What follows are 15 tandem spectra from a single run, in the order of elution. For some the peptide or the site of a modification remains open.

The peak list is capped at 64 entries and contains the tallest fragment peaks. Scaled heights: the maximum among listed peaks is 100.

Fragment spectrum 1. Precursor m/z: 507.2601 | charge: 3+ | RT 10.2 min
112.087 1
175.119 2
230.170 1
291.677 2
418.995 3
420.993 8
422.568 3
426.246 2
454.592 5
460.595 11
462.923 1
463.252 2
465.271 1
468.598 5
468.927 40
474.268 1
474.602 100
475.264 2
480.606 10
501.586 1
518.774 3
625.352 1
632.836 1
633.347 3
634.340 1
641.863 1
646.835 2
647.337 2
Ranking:
1) (tmt)-RAGS(ph)QERGPPR (90%)
Modifications: a TMT 6/10/11-plex tag on the N-terminus and phosphorylation on S4
Protein match: YLP motif-containing protein 1 (Ylpm1, D3YWX2)
Species: Mus musculus
Residues whose order the peaks leave open: R1-E6, G8-P10
Fragment ions:
112.087  immonium R-NH3
175.119  y1
230.170  intact tag
291.677  y5++
426.246  y4
474.602  parent-H3PO4+++
501.586  parent-NH3+++
518.774  y10-H3PO4++

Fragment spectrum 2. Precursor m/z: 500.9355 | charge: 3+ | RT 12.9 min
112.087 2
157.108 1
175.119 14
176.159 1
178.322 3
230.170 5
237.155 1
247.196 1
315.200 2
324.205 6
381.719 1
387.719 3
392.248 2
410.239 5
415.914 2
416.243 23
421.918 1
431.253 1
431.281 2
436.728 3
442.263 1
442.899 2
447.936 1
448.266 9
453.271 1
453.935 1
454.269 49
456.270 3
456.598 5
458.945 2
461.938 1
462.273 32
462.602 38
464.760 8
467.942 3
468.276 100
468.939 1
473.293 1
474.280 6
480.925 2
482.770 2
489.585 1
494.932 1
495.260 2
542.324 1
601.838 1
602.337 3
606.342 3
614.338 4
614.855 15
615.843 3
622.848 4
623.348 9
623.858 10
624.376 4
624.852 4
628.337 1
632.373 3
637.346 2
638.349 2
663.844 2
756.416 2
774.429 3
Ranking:
1) (tmt)-SRS(ph)VDK(tmt)DR (85%)
2) (tmt)-S(ph)RSVDK(tmt)DR (15%)
The site of the modification is ambiguous.
Modifications: a TMT 6/10/11-plex tag on the N-terminus, phosphorylation on S3 and a TMT 6/10/11-plex tag on K6
Protein match: Arginine/serine-rich protein PNISR (Pnisr, A2AJT4)
Species: Mus musculus
Residues whose order the peaks leave open: S1-R2, K6-D7
Fragment ions under the best match:
112.087  immonium R-NH3
157.108  y1-H2O
175.119  y1
230.170  intact tag
237.155  b2++
315.200  y3-H2O++
324.205  y3++
381.719  y4++
431.253  y5++
468.276  parent-H3PO4+++
494.932  parent-H2O+++
495.260  parent-NH3+++
542.324  b3-H3PO4
614.855  b7-H3PO4++
663.844  b7++
756.416  b5-H3PO4

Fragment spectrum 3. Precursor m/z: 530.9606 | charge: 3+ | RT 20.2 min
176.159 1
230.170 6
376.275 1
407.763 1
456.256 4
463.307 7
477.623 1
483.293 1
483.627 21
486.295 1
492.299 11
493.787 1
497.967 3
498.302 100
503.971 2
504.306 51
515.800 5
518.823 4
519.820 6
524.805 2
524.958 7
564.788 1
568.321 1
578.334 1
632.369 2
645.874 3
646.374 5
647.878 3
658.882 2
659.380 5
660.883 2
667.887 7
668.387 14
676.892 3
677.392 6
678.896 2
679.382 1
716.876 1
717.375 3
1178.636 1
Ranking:
1) (tmt)-GTS(ph)K(tmt)TDSK(tmt) (60%)
2) (tmt)-GT(ph)SK(tmt)TDSK(tmt) (35%)
The site of the modification is ambiguous.
Protein match: Serine/arginine-rich splicing factor 10 (Srsf10, Q9R0U0)
Species: Mus musculus
Fragment ions under the best match:
230.170  intact tag
376.275  y1
407.763  b4-H3PO4++
463.307  y2
498.302  parent-H3PO4+++
515.800  b6-H3PO4++
518.823  y5++
524.958  parent-H2O+++
564.788  b6++
578.334  y3
679.382  y4

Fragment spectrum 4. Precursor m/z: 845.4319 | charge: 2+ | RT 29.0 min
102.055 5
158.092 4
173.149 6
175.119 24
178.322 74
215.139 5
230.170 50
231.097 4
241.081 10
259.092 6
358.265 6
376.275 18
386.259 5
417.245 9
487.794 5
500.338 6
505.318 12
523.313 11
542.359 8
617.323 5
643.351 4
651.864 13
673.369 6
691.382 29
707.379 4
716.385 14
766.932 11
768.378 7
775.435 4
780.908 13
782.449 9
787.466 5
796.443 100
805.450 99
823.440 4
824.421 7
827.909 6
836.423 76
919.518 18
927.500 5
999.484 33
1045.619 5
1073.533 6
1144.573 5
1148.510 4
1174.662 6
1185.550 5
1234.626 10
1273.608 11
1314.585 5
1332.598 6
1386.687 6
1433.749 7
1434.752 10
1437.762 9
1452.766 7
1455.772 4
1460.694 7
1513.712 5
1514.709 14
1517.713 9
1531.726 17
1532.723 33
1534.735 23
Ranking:
1) (tmt)-GVRVY(ph)DGEEK(tmt) (98%)
Modifications: a TMT 6/10/11-plex tag on the N-terminus, phosphorylation on Y5 and a TMT 6/10/11-plex tag on K10
Protein match: Vacuolar protein-sorting-associated protein 36 (Vps36, Q91XD6)
Species: Mus musculus
Residues whose order the peaks leave open: G1-V2, V4-D6, G7-E8
Fragment ions:
102.055  immonium E
230.170  intact tag
358.265  a2
376.275  y1
386.259  b2
505.318  y2
542.359  b3
673.369  y4-H2O
691.382  y4
796.443  parent-H3PO4++
836.423  parent-H2O++
999.484  b6
1148.510  y7
1185.550  b8
1314.585  b9

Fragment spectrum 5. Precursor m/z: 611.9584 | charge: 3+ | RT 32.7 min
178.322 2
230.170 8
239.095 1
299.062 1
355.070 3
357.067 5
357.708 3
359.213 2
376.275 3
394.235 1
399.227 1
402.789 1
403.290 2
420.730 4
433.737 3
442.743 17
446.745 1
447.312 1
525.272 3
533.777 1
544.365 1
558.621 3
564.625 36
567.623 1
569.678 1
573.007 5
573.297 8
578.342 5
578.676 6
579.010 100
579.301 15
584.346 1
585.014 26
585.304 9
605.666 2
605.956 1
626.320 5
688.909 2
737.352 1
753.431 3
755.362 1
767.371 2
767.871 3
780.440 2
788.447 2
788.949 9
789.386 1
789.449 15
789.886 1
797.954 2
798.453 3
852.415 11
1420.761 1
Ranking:
1) (tmt)-NVRDT(ph)SPETC(mmts)K(tmt) (60%)
2) (tmt)-NVRDTS(ph)PETC(mmts)K(tmt) (40%)
The site of the modification is ambiguous.
Protein match: Putative ATP-dependent RNA helicase DHX57 (Dhx57, Q6P5D3)
Species: Mus musculus
Fragment ions under the best match:
230.170  intact tag
357.708  b4++
376.275  y1
399.227  b5-H3PO4++
442.743  b6-H3PO4++
525.272  y2
579.301  parent-H3PO4+++
605.956  parent-H2O+++
626.320  y3
737.352  y4-H2O
755.362  y4
852.415  y5

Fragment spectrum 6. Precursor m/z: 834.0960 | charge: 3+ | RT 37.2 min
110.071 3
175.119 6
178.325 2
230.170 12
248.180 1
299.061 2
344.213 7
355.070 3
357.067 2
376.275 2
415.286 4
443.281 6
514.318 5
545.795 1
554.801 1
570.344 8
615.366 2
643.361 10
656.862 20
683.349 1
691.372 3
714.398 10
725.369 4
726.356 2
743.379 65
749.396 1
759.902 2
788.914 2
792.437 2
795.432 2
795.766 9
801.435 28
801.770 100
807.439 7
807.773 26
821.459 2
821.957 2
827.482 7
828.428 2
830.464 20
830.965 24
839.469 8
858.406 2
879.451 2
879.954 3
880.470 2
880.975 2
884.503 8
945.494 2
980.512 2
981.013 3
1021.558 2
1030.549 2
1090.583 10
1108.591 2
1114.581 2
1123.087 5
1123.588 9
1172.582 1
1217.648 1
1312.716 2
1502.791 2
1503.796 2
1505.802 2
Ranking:
1) (tmt)-NVAEALGHS(ph)PK(tmt)DPGGGGGSVR (99%)
Modifications: a TMT 6/10/11-plex tag on the N-terminus, phosphorylation on S9 and a TMT 6/10/11-plex tag on K11
Protein match: Interferon regulatory factor 2-binding protein 1 (Irf2bp1, Q8R3Y8)
Species: Mus musculus
Residues whose order the peaks leave open: P10-K11, P13-V20
Fragment ions:
110.071  immonium H
175.119  y1
230.170  intact tag
344.213  b1
415.286  a2
443.281  b2
514.318  b3
545.795  b9-H3PO4++
570.344  int PK(tmt)D
615.366  a4
643.361  b4
656.862  y12++
691.372  y13-H3PO4++
714.398  b5
725.369  y9-H2O
726.356  y9-NH3
743.379  y9
759.902  y14-H3PO4++
801.435  parent-H3PO4+++
827.482  b6
830.464  b12-H3PO4++
830.965  b12-H3PO4++ isotope
858.406  y10
879.451  b12++
879.954  b12++ isotope
880.470  y17-H3PO4++
880.975  y17-H3PO4++ isotope
884.503  b7
980.512  y19-H3PO4++
981.013  y19-H3PO4++ isotope
1021.558  b8
1090.583  b9-H3PO4
1312.716  y12

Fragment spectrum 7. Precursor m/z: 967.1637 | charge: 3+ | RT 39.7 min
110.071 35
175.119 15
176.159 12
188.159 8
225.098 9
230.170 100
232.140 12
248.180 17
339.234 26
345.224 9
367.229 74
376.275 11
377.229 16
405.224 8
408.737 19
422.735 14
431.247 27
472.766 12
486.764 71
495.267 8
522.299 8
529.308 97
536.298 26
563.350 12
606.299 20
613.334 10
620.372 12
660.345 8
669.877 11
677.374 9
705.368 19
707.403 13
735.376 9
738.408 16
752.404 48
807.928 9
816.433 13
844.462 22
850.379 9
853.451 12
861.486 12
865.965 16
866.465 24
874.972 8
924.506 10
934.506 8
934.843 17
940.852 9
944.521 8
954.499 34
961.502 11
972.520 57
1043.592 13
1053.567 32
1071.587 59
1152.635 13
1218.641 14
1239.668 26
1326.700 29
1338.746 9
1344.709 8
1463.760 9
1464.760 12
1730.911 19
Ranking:
1) (tmt)-HPVGSHQVPGLHSSVVTTPGS(ph)PSLGR (99%)
Modifications: a TMT 6/10/11-plex tag on the N-terminus and phosphorylation on S21
Protein match: Tensin-1 (Tns1, E9Q0S6)
Species: Mus musculus
Residues whose order the peaks leave open: P2-V3, P9-G10, S13-V15, P19-S21, P22-S23
Fragment ions:
110.071  immonium H
175.119  y1
225.098  int SH
230.170  intact tag
232.140  y2
339.234  a1
345.224  y3
367.229  b1
405.224  int PGLH
422.735  b6++
486.764  b7++
529.308  y5
536.298  b8++
563.350  b3
606.299  int PVGSHQ
613.334  b10++
620.372  b4
669.877  b11++
707.403  b5
738.408  b12++
752.404  y8-H3PO4
816.433  b14-H2O++
844.462  b6
850.379  y8
853.451  y9-H3PO4
865.965  b15-H2O++
866.465  b15-NH3++
874.972  b15++
924.506  b16++
934.506  parent-H3PO4+++
934.843  parent-H3PO4+++ isotope
944.521  a7
972.520  b7
1043.592  a8
1071.587  b8
1152.635  y12-H3PO4
1239.668  y13-H3PO4
1326.700  y14-H3PO4
1338.746  b11
1463.760  y15-H3PO4
1464.760  y15-H3PO4 isotope

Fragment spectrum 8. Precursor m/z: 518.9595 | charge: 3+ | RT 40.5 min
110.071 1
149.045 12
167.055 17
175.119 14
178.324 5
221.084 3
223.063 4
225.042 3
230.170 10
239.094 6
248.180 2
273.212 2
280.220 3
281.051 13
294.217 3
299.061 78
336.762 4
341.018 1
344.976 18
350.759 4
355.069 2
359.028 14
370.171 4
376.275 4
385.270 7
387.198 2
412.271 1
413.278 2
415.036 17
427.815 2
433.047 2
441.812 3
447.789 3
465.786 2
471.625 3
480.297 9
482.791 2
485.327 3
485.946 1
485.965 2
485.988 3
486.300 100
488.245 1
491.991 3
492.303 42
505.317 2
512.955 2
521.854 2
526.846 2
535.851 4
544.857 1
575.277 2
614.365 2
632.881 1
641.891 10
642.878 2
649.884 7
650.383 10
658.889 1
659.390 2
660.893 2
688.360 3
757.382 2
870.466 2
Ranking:
1) (tmt)-K(tmt)LS(ph)ISTPDR (95%)
Modifications: a TMT 6/10/11-plex tag on the N-terminus, a TMT 6/10/11-plex tag on K1 and phosphorylation on S3
Protein match: DIS3-like exonuclease 2 (Dis3l2, Q8CI75)
Species: Mus musculus
Residues whose order the peaks leave open: P7-D8
Fragment ions:
175.119  y1
230.170  intact tag
294.217  b1++
350.759  b2++
370.171  y3-NH3
385.270  b3-H3PO4++
387.198  y3
441.812  b4-H3PO4++
485.327  b5-H3PO4++
486.300  parent-H3PO4+++
488.245  y4
512.955  parent-H2O+++
535.851  b6-H3PO4++
575.277  y5
641.891  b8-H3PO4++
688.360  y6
757.382  y7-H3PO4
870.466  y8-H3PO4

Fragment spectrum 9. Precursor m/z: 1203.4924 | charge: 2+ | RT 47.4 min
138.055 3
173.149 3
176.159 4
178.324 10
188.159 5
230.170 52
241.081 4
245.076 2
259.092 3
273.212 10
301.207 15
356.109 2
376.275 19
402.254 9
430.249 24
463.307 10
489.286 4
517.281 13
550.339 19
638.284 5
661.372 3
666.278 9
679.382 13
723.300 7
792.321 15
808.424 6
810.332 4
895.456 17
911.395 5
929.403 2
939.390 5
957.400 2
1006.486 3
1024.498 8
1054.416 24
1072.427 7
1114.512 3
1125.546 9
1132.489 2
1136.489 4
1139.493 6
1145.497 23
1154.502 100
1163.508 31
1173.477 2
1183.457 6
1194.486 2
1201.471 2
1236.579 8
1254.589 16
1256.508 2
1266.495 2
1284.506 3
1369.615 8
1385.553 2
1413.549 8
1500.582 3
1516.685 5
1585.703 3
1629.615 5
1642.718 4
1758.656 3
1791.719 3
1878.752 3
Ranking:
1) (tmt)-AESC(mmts)GS(ph)FDETESEESSK(tmt) (99%)
Modifications: a TMT 6/10/11-plex tag on the N-terminus, methylthio (MMTS) blocking on C4, phosphorylation on S6 and a TMT 6/10/11-plex tag on K17
Protein match: Sorting nexin-24 (Snx24, Q9CRB0)
Species: Mus musculus
Residues whose order the peaks leave open: none
Fragment ions:
230.170  intact tag
241.081  int EE-H2O
245.076  int DE
259.092  int EE
273.212  a1
301.207  b1
376.275  y1
402.254  a2
430.249  b2
463.307  y2
489.286  a3
517.281  b3
550.339  y3
638.284  a4
661.372  y4-H2O
666.278  b4
679.382  y4
723.300  b5
792.321  b6-H3PO4
808.424  y5
895.456  y6
939.390  b7-H3PO4
1006.486  y7-H2O
1024.498  y7
1054.416  b8-H3PO4
1125.546  y8
1154.502  parent-H3PO4++
1183.457  b9-H3PO4
1194.486  parent-H2O++
1236.579  y9-H2O
1254.589  y9
1284.506  b10-H3PO4
1369.615  y10
1413.549  b11-H3PO4
1500.582  b12-H3PO4
1516.685  y11
1585.703  y12-H3PO4
1629.615  b13-H3PO4
1642.718  y13-H3PO4
1758.656  b14-H3PO4
1791.719  y14-H3PO4
1878.752  y15-H3PO4

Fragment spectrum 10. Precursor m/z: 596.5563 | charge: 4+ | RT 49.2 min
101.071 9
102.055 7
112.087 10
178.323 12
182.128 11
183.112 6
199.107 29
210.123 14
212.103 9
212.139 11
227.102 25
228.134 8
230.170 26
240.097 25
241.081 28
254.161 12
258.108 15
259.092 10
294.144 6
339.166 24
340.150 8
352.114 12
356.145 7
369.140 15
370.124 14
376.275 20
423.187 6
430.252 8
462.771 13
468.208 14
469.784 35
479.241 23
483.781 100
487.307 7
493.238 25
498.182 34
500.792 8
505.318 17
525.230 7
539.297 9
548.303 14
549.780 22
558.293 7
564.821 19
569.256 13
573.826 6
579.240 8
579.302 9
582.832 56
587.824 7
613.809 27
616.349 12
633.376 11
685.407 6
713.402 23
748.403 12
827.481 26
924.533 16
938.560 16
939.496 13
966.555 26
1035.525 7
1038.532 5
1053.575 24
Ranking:
1) (tmt)-RFS(ph)EGVLQPPSQDQEK(tmt) (90%)
Modifications: a TMT 6/10/11-plex tag on the N-terminus, phosphorylation on S3 and a TMT 6/10/11-plex tag on K16
Protein match: 182 kDa tankyrase-1-binding protein (Tnks1bp1, P58871)
Species: Mus musculus
Residues whose order the peaks leave open: R1-V6, P9-Q12
Fragment ions:
101.071  immonium Q
102.055  immonium E
112.087  immonium R-NH3
230.170  intact tag
376.275  y1
487.307  y2-H2O
493.238  b6++
500.792  b7-H3PO4++
505.318  y2
549.780  b7++
564.821  b8-H3PO4++
579.302  y8++
613.809  b8++
616.349  y3-NH3
633.376  y3
748.403  y4

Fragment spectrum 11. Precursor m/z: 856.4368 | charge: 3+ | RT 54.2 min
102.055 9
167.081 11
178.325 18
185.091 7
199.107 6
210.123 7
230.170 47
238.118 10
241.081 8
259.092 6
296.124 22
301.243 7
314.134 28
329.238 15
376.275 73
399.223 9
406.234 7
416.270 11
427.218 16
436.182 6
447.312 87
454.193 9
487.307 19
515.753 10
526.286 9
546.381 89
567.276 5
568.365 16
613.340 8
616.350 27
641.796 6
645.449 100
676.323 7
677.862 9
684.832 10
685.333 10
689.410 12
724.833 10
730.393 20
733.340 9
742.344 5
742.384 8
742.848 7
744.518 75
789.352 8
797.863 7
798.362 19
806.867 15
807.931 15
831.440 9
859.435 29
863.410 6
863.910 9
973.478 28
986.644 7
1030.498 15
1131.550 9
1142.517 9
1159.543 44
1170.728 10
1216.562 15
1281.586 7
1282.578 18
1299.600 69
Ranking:
1) (tmt)-VSAENENGEGT(ph)PSEIVVVAK(tmt) (95%)
2) (tmt)-VSAENENGEGTPS(ph)EIVVVAK(tmt) (5%)
The site of the modification is ambiguous.
Modifications: a TMT 6/10/11-plex tag on the N-terminus, phosphorylation on T11 and a TMT 6/10/11-plex tag on K20
Protein match: Titin (Ttn, A2ASS6)
Species: Mus musculus
Residues whose order the peaks leave open: P12-S13, E14-I15
Fragment ions under the best match:
102.055  immonium E
167.081  int PS-H2O
185.091  int PS
230.170  intact tag
296.124  int PSE-H2O
301.243  a1
314.134  int PSE
329.238  b1
376.275  y1
416.270  b2
427.218  int PSEI
447.312  y2
487.307  b3
526.286  int PSEIV
546.381  y3
616.350  b4
645.449  y4
730.393  b5
744.518  y5
831.440  a6
859.435  b6
973.478  b7
986.644  y7
1030.498  b8
1131.550  a9
1142.517  b9-NH3
1159.543  b9
1170.728  y9
1216.562  b10
1299.600  b11-H3PO4

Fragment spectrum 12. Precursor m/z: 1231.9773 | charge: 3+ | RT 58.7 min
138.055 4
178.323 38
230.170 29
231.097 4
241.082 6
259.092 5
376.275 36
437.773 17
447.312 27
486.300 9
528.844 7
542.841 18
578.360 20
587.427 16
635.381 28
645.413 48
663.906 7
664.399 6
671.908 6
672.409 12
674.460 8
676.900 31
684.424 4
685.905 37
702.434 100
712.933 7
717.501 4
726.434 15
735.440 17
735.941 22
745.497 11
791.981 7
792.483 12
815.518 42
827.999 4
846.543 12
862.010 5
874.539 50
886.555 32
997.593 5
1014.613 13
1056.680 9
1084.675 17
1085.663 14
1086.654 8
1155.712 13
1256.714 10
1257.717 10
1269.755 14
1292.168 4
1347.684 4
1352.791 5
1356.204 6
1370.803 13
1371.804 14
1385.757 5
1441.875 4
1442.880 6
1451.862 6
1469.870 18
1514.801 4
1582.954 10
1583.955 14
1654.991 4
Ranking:
1) (tmt)-K(tmt)SAEPLANTVLAS(ph)ETEEEGNAQALGPTAK(tmt) (95%)
Modifications: a TMT 6/10/11-plex tag on the N-terminus, a TMT 6/10/11-plex tag on K1, phosphorylation on S13 and a TMT 6/10/11-plex tag on K29
Protein match: Treacle protein (Tcof1, O08784)
Species: Mus musculus
Residues whose order the peaks leave open: A12-E16, G19-A21, P26-T27
Fragment ions:
230.170  intact tag
231.097  int ET
241.082  int EE-H2O
259.092  int EE
376.275  y1
437.773  b4++
447.312  y2
486.300  b5++
542.841  b6++
578.360  b7++
587.427  b1
635.381  b8++
645.413  y4
674.460  b2
676.900  b9-H2O++
684.424  y5-H2O
685.905  b9++
702.434  y5
717.501  a3
726.434  b10-H2O++
735.440  b10++
735.941  b10++ isotope
745.497  b3
791.981  b11++
792.483  b11++ isotope
815.518  y6
846.543  a4
862.010  b13-H3PO4++
874.539  b4
886.555  y7
997.593  y8-NH3
1014.613  y8
1056.680  a6
1084.675  b6
1155.712  b7
1256.714  y11
1257.717  y11 isotope
1269.755  b8
1352.791  b9-H2O
1370.803  b9
1371.804  b9 isotope
1385.757  y12
1441.875  a10
1442.880  a10 isotope
1451.862  b10-H2O
1469.870  b10
1514.801  y13
1582.954  b11
1583.955  b11 isotope

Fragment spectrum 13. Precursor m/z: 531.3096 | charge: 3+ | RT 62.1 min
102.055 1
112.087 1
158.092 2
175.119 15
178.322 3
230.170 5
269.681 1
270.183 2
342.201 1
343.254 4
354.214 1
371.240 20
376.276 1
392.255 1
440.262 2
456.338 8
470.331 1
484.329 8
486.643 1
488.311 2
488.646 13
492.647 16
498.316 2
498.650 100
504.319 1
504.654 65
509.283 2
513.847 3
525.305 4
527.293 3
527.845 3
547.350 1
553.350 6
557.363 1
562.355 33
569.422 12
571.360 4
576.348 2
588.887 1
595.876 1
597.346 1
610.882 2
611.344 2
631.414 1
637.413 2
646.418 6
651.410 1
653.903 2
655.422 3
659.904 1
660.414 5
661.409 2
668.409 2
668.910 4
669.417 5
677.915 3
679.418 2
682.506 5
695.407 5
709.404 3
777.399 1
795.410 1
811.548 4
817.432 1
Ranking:
1) (tmt)-LLLLERSS(ph)PVR (98%)
Modifications: a TMT 6/10/11-plex tag on the N-terminus and phosphorylation on S8
Protein match: RNA-binding protein 15 (Rbm15, Q0VBL3)
Species: Mus musculus
Residues whose order the peaks leave open: P9-V10
Fragment ions:
102.055  immonium E
112.087  immonium R-NH3
158.092  y1-NH3
175.119  y1
230.170  intact tag
342.201  y6-H3PO4++
343.254  b1
354.214  y3-NH3
371.240  y3
440.262  y4-H3PO4
456.338  b2
484.329  b6++
498.650  parent-H3PO4+++
525.305  parent-H2O+++
527.293  y5-H3PO4
527.845  b7++
562.355  b8-H3PO4++
569.422  b3
576.348  y10-H3PO4++
610.882  b9-H3PO4++
611.344  b8++
660.414  b10-H3PO4++
682.506  b4
709.404  b10++
811.548  b5

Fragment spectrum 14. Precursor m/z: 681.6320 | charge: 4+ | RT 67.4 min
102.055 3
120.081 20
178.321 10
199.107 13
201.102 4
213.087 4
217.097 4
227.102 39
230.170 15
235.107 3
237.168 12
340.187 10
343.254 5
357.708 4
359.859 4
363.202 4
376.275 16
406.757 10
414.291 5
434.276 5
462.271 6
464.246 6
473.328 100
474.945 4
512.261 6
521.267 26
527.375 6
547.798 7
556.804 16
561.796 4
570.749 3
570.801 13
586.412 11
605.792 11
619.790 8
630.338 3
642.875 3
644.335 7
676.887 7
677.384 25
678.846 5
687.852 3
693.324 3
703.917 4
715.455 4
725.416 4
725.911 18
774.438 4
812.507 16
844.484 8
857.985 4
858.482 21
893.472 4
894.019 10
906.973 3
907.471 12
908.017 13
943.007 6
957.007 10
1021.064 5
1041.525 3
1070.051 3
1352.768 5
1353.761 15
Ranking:
1) (tmt)-IAIITQREES(ph)PPPAVPEIPK(tmt) (85%)
2) (tmt)-IAIIT(ph)QREESPPPAVPEIPK(tmt) (15%)
The site of the modification is ambiguous.
Modifications: a TMT 6/10/11-plex tag on the N-terminus, phosphorylation on S10 and a TMT 6/10/11-plex tag on K20
Protein match: Titin (Ttn, A2ASS6)
Species: Mus musculus
Residues whose order the peaks leave open: I4-A14
Fragment ions under the best match:
102.055  immonium E
230.170  intact tag
237.168  y2++
340.187  int PEI
343.254  b1
363.202  int PPPA
376.275  y1
406.757  y5++
414.291  b2
462.271  int PPPAV
473.328  y2
527.375  b3
586.412  y3
676.887  b10-H3PO4++
715.455  y4
725.416  b11-H3PO4++
812.507  y5
857.985  b14-H3PO4++
906.973  b14++
1352.768  b10-H3PO4

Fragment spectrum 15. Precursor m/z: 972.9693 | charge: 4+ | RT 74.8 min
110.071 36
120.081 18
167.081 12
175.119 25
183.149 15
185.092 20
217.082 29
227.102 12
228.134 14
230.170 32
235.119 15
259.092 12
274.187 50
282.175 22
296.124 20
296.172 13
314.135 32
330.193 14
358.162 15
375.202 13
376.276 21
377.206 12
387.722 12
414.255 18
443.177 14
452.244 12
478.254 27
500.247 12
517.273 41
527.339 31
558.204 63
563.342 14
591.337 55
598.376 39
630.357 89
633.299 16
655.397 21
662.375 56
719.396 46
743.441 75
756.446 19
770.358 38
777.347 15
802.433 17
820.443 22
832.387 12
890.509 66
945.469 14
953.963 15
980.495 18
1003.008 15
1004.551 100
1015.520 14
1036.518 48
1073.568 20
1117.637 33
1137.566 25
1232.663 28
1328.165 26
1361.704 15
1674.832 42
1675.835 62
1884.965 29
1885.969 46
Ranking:
1) (tmt)-M(ox)TIAGTTDTPT(ph)DVTHHPIPSEEDINFILNEVR (50%)
2) (tmt)-M(ox)TIAGTTDTPTDVT(ph)HHPIPSEEDINFILNEVR (45%)
3) (tmt)-M(ox)TIAGTTDT(ph)PTDVTHHPIPSEEDINFILNEVR (5%)
The site of the modification is ambiguous.
Protein match: Glycerol-3-phosphate dehydrogenase, mitochondrial (Gpd2, Q64521)
Species: Mus musculus
Fragment ions under the best match:
110.071  immonium H
120.081  immonium F
167.081  int PS-H2O
175.119  y1
185.092  int PS
217.082  int TD
228.134  int IN
230.170  intact tag
235.119  int HP
259.092  int EE
274.187  y2
296.124  int DTP-H2O
314.135  int DTP
358.162  int EDI
375.202  int INF
377.206  b1
414.255  b2-CH4SO
443.177  int PSEE
478.254  b2
500.247  y4-NH3
517.273  y4
527.339  b3-CH4SO
558.204  int PSEED
563.342  a3
591.337  b3
598.376  b4-CH4SO
630.357  y5
655.397  b5-CH4SO
662.375  b4
719.396  b5
743.441  y6
756.446  b6-CH4SO
802.433  b6-H2O
820.443  b6
890.509  y7
953.963  b16-H3PO4++
1003.008  y17-NH3++
1004.551  y8
1036.518  b8
1073.568  b9-CH4SO
1117.637  y9
1137.566  b9
1232.663  y10
1361.704  y11
1674.832  y14
1675.835  y14 isotope
1884.965  y16
1885.969  y16 isotope

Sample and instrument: In terms of species, the sample is from Mus musculus. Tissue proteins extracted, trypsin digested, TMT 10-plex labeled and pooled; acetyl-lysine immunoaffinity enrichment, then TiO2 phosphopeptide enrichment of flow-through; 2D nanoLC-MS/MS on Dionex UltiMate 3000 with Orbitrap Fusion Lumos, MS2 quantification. Experimental condition: strain: C57BL/6J; material: quadriceps muscle; extract: TiO2 phosphopeptide enrichment (acetyl-lysine flow-through); sex: female; mixed groups: young, aged, aged + Corylin, pooled reference. The proteins underwent trypsin digestion. Instrument | Orbitrap Fusion Lumos.